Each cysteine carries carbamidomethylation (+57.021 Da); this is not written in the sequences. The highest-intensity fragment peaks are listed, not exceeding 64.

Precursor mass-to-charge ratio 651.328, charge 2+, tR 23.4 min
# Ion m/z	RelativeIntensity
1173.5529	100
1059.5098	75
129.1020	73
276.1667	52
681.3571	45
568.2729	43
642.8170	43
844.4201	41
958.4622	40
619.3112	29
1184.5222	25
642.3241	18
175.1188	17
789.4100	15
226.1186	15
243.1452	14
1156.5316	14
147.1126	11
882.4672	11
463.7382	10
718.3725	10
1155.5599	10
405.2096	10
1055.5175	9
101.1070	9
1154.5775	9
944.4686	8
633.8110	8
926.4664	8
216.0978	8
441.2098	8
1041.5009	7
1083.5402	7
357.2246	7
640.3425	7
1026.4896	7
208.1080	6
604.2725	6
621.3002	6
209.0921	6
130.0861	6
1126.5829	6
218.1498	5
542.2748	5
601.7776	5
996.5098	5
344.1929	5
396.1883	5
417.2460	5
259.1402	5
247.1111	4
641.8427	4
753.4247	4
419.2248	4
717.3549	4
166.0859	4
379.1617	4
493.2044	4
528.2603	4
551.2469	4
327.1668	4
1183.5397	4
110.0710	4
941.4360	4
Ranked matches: {"KNTNYIYETR": 0.99}
PTMs: none; Explained intensity: 64%; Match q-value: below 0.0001
Peak labels: y1 at 175.1188 | y2 at 276.1667 | y3 at 405.2096 | y4 at 568.2729 | y5 at 681.3571 | y6 at 844.4201 | y7 at 958.4622 | y8 at 1059.5098 | y9 at 1173.5529 | b2 at 243.1452 | b3 at 344.1929 | b5 at 621.3002 | b8 at 1026.4896 | y2-NH3 at 259.1402 | y4-NH3 at 551.2469 | y7-NH3 at 941.4360 | y8-H2O at 1041.5009 | y9-NH3 at 1156.5316 | b2-NH3 at 226.1186 | b3-NH3 at 327.1668 | b4-NH3 at 441.2098 | b5-NH3 at 604.2725 | b6-NH3 at 717.3549 | a1 at 101.1070 | parent-H2O++ at 642.3241 | parent-NH3++ at 642.8170 | int NT at 216.0978 | int TNY at 379.1617 | int NTNY at 493.2044

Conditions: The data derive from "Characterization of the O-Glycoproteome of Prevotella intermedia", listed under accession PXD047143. Organism: Prevotella intermedia ATCC 25611 = DSM 20706. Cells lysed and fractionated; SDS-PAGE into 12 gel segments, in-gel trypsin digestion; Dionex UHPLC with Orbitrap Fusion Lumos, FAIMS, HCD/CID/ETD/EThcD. Conditions of this sample: strain: ATCC 25611. The digesting enzyme was trypsin. Instrument of acquisition: Orbitrap Fusion Lumos.